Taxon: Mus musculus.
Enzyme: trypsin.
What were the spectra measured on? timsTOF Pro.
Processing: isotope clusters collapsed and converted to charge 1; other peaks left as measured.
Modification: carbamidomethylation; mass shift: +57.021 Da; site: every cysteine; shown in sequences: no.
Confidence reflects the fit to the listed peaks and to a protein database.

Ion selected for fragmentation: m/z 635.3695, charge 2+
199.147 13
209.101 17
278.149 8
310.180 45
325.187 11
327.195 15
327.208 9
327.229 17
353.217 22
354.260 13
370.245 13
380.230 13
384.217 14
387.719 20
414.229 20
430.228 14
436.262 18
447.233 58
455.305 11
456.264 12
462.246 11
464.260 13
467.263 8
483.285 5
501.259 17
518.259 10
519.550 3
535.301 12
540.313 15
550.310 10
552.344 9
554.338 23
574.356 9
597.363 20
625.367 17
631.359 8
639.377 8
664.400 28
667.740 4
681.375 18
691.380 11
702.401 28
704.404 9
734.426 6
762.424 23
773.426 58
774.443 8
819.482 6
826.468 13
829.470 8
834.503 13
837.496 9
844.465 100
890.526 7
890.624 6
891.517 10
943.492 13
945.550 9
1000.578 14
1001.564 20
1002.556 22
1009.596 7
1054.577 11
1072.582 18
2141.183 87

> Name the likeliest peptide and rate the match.
* VVAGVAAALAHKY [very high]

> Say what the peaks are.
310.180 is y2 | 447.233 is y3 | 631.359 is y5 | 702.401 is y6 | 773.426 is y7 | 844.465 is y8 | 199.147 is b2 | 327.208 is b4 | 639.377 is b8 | 414.229 is y8-NH3^2 | 1054.577 is y11-NH3

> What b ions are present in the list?
b2, b4 and b8.

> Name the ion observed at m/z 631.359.
Peak m/z 631.359 -> y5: the last 5 residues (LAHKY), charge 1+.